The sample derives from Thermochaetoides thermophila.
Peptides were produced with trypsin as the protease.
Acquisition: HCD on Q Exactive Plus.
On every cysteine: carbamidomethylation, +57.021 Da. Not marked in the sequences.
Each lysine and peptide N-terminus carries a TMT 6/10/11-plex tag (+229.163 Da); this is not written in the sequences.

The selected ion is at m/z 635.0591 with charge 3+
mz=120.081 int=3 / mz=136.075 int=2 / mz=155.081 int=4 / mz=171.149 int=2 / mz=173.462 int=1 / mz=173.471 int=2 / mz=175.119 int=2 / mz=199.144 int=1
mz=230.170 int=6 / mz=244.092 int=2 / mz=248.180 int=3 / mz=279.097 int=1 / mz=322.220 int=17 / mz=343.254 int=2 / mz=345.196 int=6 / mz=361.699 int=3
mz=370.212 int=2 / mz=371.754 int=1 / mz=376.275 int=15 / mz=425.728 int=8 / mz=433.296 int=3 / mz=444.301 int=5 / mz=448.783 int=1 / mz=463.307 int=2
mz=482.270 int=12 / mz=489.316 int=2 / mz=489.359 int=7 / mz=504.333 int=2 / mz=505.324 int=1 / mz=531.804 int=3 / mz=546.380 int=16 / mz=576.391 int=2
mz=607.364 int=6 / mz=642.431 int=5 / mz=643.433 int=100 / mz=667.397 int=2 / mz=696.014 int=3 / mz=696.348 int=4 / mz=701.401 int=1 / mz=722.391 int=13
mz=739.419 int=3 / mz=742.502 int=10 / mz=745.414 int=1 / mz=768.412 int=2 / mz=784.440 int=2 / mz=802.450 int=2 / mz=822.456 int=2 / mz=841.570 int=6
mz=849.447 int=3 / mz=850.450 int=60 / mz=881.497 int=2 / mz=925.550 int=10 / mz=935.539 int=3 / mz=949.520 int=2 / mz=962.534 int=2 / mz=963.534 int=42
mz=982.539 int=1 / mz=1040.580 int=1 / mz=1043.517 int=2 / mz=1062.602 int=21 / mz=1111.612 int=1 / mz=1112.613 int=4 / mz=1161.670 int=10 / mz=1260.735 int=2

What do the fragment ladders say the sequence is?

The precursor m/z of 635.0591 at charge 3+ translates to a neutral mass of 1902.155 Da.

y fragments, read from the C-terminus, starting with one water and one proton (19.018):
y1 376.275: +357.257 = K(+229.16)
y2 489.359: +113.084 = L/I
y3 546.380: +57.021 = G
y4 643.433: +97.053 = P
y5 742.502: +99.069 = V
y6 841.570: +99.068 = V
Between the last y ion and the whole peptide (MH+): 1061.59 = residues left unassigned

With a proton (1.007) as the starting point, the b ladder from the N-terminus reads:
b1 343.254: +342.247 = L/I with the terminal +229.16
b2 444.301: +101.047 = T
b3 607.364: +163.063 = Y
b4 722.391: +115.027 = D
b5 850.450: +128.059 = Q
b6 963.534: +113.084 = L/I
b7 1062.602: +99.068 = V
b8 1161.670: +99.068 = V
b9 1260.735: +99.065 = V

matched_peptide = LTYDQLVVVPGIK; calculated_mass = 1902.160 Da. Caveat: nothing in these steps tells L from I.

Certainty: 0.99
Labelled peaks:
y1 376.275
y2 489.359
y3 546.380
y4 643.433
y4²⁺ 322.220
y5 742.502
y5²⁺ 371.754
y6 841.570
b1 343.254
b2 444.301
b3 607.364
b4 722.391
b5 850.450
b6 963.534
b7 1062.602
b8 1161.670
b9 1260.735
a5 822.456
a6 935.539
int PG 155.081
int VV-CO 171.149
int VV 199.144
int DQ 244.092
int YD 279.097
imm. Y 136.075
tag ion 230.170